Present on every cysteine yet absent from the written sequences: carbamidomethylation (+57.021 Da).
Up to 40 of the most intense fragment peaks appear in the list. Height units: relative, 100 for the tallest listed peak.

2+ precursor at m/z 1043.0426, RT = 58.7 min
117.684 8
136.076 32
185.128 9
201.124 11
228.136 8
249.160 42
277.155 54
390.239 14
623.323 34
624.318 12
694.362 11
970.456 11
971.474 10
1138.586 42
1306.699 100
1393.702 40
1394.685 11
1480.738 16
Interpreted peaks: y1 at 185.128 | y10 at 1138.586 | y12 at 1306.699 | y13 at 1393.702 | y14 at 1480.738 | b2 at 277.155 | b3 at 390.239 | a2 at 249.160 | internal-LS at 201.124 | imm. Y at 136.076
First choice: YLLSQSSPAPLTAAEEELR[Label:13C(6)15N(4)] (prob. 0.90)
Modified residues: a heavy SILAC label on R19; Molecular formula: C85[13C]6H147N19[15N]4O32; Theoretical neutral mass: 2084.0665 Da; Share of listed intensity explained: 77%; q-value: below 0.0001; Residues whose order the peaks leave open: Y1-L2, S4-Q5, P8-A9, P10-L18

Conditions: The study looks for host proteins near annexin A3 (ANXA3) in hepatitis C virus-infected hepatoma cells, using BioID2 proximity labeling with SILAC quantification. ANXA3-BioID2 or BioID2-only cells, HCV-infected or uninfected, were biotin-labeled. Experimental condition: organism: Homo sapiens; hepatitis C virus; strain: Huh7.5; material: cell lysate streptavidin pull-down; extract: biotinylated proteins, streptavidin enrichment, in-gel trypsin digest. The peptides come from proteins digested with trypsin. The fragmentation method was HCD, and the measurements were made on Q Exactive.